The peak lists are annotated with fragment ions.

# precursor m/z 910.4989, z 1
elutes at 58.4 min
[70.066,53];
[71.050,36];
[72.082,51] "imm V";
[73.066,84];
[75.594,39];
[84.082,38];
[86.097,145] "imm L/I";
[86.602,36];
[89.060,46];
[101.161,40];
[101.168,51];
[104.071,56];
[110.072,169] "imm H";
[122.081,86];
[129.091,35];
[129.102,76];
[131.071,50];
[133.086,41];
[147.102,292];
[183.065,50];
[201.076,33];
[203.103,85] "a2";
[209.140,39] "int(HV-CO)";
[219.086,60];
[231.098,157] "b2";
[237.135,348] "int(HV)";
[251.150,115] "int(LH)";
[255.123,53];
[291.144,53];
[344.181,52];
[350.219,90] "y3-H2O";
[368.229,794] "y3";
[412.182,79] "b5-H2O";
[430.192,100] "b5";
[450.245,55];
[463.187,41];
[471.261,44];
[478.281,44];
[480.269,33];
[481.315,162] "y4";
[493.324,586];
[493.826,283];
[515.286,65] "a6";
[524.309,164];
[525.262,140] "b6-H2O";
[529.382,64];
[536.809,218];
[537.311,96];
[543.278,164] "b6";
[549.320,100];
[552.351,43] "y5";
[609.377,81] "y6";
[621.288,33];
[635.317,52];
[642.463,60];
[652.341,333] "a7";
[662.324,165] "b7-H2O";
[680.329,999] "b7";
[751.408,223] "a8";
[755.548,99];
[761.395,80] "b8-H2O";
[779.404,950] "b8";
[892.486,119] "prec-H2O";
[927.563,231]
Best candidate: TEAGALHVL (near certain, 99%)
PTMs: none
Formula: C40H67N11O13
Calculated mass: 909.4920 Da
Mass error: -0.4 ppm
Intensity explained: 62%
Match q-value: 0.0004
Taxon: Homo sapiens
Residues the ladder does not order: T1-E2

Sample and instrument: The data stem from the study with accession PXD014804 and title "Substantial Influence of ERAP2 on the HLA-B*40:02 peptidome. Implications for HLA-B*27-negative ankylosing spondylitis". Sampled organism(s): Homo sapiens. Sample details: strain: HMy2.C1R transfected with HLA-B*40:02; material: B lymphoblastoid cells; extract: HLA class I-bound peptides (W6/32 immunoaffinity, acid elution). The peptides were analyzed without enzymatic digestion. Measured on Q Exactive (HCD).